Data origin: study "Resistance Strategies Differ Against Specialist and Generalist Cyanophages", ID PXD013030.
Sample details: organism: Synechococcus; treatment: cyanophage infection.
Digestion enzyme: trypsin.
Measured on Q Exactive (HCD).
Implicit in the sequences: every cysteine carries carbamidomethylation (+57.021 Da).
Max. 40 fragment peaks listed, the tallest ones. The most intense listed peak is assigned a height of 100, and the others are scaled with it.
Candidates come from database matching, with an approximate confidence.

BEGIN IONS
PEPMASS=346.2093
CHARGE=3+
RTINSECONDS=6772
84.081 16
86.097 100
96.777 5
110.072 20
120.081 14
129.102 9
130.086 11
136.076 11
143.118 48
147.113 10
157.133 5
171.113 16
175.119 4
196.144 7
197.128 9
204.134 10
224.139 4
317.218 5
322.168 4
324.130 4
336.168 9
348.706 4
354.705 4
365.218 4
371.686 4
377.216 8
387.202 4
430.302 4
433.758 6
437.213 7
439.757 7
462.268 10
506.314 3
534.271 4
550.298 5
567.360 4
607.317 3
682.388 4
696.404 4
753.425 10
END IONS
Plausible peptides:
  LAGLLHDLGK	0.85
Modified residues: none
Chemical formula: C47H81N13O13
Precursor mass error: -1.5 ppm
Matched intensity: 64%
Bond coverage: 5 of 9
Precursor neutral mass: 1035.606 Da
Fragment matches: 147.11 (y1), 204.13 (y2), 317.22 (y3), 682.39 (y6), 462.27 (y9^2+), 129.10 (y1-H2O), 130.09 (y1-NH3), 224.14 (b3-H2O), 157.13 (a2), 143.12 (GL-CO internal), 171.11 (GL internal), 84.08 (imm K-NH3), 86.10 (imm L/I), 110.07 (imm H)